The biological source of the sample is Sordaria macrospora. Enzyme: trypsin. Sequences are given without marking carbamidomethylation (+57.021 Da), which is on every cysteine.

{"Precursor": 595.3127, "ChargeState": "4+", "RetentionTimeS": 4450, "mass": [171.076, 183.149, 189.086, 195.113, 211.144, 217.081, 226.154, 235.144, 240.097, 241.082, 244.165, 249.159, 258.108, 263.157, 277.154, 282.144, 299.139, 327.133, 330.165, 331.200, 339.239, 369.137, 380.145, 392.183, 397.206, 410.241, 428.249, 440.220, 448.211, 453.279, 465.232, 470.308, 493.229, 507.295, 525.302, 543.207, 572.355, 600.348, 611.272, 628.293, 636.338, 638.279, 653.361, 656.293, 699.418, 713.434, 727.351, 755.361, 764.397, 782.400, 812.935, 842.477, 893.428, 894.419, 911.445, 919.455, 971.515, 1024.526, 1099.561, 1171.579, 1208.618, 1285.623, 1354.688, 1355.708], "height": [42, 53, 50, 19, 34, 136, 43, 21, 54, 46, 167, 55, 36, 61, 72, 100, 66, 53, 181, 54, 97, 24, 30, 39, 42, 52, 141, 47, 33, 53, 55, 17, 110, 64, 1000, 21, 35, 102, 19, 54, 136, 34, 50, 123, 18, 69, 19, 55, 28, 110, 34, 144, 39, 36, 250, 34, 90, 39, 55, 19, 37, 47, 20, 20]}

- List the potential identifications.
  TDLYYVPLKNFIEEQPPSPK
Probability: 99%

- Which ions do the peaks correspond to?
  y2 244.165
y3 331.200
y4 428.249
y5 525.302
y5^2 263.157
y6 653.361
y7 782.400
y8 911.445
y9 1024.526
b2 217.081
b3 330.165
b4 493.229
b5 656.293
b6 755.361
b11 1354.688
y2-H2O 226.154
y4-H2O 410.241
y5-H2O 507.295
y6-NH3 636.338
y7-H2O 764.397
y8-H2O 893.428
y8-NH3 894.419
b5-H2O 638.279
a2 189.086
a4 465.232
a5 628.293
internal PL-CO 183.149
internal PP 195.113
internal PL 211.144
internal EQ-H2O 240.097
internal LY-CO 249.159
internal EQ 258.108
internal LY 277.154
internal PPS 282.144
internal YY-CO 299.139
internal YY 327.133
internal PLK 339.239
internal DLY 392.183
internal LYY 440.220
internal PLKN 453.279
internal PLKNF 600.348
internal PLKNFI 713.434

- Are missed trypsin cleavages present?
  1, namely after K9.

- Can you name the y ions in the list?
  y2, y3, y4, y5, y6, y7, y8 and y9.